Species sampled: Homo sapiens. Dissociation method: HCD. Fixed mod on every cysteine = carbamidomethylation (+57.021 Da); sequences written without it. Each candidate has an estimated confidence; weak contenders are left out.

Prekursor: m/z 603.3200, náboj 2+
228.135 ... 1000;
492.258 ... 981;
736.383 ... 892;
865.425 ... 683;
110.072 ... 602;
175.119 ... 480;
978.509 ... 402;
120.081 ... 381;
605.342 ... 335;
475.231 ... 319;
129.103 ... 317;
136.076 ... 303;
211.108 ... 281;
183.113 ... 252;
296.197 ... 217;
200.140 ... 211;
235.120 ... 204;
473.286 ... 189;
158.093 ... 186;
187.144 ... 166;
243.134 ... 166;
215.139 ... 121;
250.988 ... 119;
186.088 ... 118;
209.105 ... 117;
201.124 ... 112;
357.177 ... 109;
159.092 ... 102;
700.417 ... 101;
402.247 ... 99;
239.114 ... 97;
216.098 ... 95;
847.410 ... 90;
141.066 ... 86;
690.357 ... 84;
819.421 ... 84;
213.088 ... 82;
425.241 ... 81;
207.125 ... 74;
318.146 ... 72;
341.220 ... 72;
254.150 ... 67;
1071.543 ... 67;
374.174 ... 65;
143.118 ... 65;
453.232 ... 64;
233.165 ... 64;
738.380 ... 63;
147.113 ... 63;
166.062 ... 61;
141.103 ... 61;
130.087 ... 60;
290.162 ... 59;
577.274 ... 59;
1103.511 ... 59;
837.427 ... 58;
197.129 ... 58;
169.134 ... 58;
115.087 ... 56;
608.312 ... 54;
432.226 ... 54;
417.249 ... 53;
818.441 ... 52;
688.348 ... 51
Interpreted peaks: 175.119 y1; 492.258 y4; 605.342 y5; 736.383 y6; 865.425 y7; 978.509 y8; 228.135 b2; 341.220 b3; 158.093 y1-NH3; 475.231 y4-NH3; 847.410 y7-H2O; 211.108 b2-NH3; 453.232 b4-NH3; 200.140 a2; 215.139 int IE-CO; 243.134 int IE; 318.146 int PGY; 357.177 int NIE; 374.174 int IEM; 136.076 imm Y
Top candidate: LNIEMLPGYR (99%)
Mods: none
Monoisotopic mass: 1204.6274 Da
Precursor error: -1.6 ppm
Protein: Procollagen galactosyltransferase 2 (COLGALT2, Q8IYK4)
Taxon: Homo sapiens
Order not fixed by the main ion series: L1-N2, P7-Y9